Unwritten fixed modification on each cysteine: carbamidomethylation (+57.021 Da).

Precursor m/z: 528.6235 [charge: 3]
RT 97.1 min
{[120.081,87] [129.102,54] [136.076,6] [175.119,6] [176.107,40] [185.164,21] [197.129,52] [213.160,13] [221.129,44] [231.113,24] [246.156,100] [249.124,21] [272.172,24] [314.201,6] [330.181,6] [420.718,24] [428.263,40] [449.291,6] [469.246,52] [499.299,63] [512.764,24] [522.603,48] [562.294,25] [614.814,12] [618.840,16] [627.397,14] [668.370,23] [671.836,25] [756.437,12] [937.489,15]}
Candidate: FTVLVSPHVN(deam)KDAR
Confidence: fairly confident
Modifications: deamidation on N10 | Elemental formula: C71H114N20O21 | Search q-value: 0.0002 | Species: Pseudomonas putida | Precursor neutral mass: 1582.849 Da
Identified fragments:
{[120.081,87](Imm-F) [129.102,54](unknown) [136.076,6](unknown) [175.119,6](y1) [176.107,40](unknown) [185.164,21](int(VL-CO)) [197.129,52](unknown) [213.160,13](int(VL)) [221.129,44](a2) [231.113,24](b2-H2O) [246.156,100](y2) [249.124,21](b2) [272.172,24](unknown) [314.201,6](unknown) [330.181,6](b3-H2O) [420.718,24](y7++) [428.263,40](unknown) [449.291,6](unknown) [469.246,52](y8++) [499.299,63](unknown) [512.764,24](y9++) [522.603,48](unknown) [562.294,25](y10++) [614.814,12](unknown) [618.840,16](y11++) [627.397,14](unknown) [668.370,23](y12++) [671.836,25](unknown) [756.437,12](unknown) [937.489,15](y8)}

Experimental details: This one is from Pseudomonas putida KT2440. Recorded for this sample: strain: PaW85 (KT2440 isogenic); material: whole cells; genotype: truA deletion; medium: M9 glucose + casamino acids; time: mid-log phase. The proteins were cleaved with trypsin. Acquired on LTQ Orbitrap XL.